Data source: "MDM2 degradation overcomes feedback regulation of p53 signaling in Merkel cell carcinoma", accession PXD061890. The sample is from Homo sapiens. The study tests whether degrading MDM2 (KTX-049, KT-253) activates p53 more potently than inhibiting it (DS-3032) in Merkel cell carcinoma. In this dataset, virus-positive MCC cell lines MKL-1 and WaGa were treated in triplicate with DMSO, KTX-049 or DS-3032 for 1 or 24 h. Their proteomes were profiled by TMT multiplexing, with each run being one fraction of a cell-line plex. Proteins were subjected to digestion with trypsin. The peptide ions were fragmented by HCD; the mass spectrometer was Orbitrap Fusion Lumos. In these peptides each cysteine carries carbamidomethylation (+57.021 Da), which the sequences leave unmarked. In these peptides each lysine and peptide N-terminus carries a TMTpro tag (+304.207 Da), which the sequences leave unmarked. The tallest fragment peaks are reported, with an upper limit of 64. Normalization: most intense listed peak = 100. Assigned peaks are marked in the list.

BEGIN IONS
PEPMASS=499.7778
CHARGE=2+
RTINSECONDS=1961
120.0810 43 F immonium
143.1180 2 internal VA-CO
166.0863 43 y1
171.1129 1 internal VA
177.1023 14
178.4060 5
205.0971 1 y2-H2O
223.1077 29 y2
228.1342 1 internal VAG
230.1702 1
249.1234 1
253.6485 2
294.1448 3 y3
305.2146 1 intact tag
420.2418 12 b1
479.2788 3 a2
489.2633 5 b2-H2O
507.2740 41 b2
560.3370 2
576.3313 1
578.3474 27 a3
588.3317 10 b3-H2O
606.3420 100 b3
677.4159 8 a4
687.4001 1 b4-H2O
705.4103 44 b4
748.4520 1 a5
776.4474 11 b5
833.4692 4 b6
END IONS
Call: DSVVAGF (secure, 99%)
Cleavages seen: 6 of 6; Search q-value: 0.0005; Organism: Homo sapiens; Termini: one end was not made by the enzyme; Order not shown by the fragments: none